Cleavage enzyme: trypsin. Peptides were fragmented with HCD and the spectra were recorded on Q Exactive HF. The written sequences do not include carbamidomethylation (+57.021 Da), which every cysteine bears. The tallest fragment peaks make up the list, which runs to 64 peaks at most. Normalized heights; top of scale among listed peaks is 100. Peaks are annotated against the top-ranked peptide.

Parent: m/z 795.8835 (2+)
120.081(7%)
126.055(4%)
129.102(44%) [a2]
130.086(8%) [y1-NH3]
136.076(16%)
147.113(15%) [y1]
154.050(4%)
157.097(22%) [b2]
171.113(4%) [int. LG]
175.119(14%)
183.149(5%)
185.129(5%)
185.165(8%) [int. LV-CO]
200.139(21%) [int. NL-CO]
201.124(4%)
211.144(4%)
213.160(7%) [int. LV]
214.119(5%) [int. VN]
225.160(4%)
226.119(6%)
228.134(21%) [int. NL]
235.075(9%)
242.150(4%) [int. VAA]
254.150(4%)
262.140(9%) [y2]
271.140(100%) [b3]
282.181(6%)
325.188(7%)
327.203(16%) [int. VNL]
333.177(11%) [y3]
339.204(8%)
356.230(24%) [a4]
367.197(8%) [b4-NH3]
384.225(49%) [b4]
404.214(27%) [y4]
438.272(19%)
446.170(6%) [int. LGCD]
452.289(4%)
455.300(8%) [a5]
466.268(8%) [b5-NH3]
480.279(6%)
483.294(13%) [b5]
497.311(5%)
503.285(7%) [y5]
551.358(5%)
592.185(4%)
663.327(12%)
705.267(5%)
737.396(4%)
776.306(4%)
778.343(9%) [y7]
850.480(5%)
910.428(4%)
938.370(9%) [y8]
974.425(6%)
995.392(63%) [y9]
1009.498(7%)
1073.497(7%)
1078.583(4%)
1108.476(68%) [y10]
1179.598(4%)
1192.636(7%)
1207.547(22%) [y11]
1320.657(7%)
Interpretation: GVNLVLGCDCVAADK
Confidence: near certain
Modified residues: only the fixed ones; Molecular formula: C65H111N19O23S2; Monoisotopic mass: 1589.7542 Da; Error: -1.1 ppm; Measured neutral mass: 1589.752 Da; Order not shown by the fragments: G1-V2, D9-C10